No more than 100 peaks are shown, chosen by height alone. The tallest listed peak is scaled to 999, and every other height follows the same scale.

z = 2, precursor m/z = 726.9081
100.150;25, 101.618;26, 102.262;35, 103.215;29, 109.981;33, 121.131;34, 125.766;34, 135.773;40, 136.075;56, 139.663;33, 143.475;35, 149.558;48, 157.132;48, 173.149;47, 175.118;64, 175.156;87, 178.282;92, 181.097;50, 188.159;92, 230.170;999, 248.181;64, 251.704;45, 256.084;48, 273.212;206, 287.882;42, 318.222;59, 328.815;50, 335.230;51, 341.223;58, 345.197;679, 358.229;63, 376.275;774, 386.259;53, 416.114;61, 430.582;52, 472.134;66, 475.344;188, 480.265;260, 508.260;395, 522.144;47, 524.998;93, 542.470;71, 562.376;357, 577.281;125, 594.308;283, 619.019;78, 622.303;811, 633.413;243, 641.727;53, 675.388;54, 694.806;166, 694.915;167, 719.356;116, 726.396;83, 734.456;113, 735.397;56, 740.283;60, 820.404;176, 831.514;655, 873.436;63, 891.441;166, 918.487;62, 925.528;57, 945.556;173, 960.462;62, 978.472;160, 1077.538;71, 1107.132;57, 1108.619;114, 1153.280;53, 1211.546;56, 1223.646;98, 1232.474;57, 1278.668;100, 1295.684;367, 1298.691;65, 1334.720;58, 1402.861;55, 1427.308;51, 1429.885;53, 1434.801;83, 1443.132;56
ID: [TMT6plex]-DYNPTASVK[TMT6plex] [secure, 99%]
Monoisotopic mass: 1451.8026 Da
Error: -0.6 ppm
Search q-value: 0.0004
Protein: Hexokinase-1 (Hk1, P17710)
Protein's organism: Mus musculus
Order taken from the database: none
Marked peaks: 376.275: y1, 475.344: y2, 562.376: y3, 633.413: y4, 734.456: y5, 831.514: y6, 945.556: y7, 1108.619: y8, 345.197: b1, 508.260: b2, 622.303: b3, 719.356: b4, 820.404: b5, 891.441: b6, 978.472: b7, 1077.538: b8, 873.436: b6-H2O, 960.462: b7-H2O, 480.265: a2, 594.308: a3, 136.075: Y immonium, 230.170: cleaved tag

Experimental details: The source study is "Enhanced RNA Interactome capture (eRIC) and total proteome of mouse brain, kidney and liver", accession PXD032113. The material is from Mus musculus. Experimental condition: strain: C57BL/6J; genotype: wild type. Enzyme used for proteolysis: trypsin. Instrument: Orbitrap Fusion Lumos.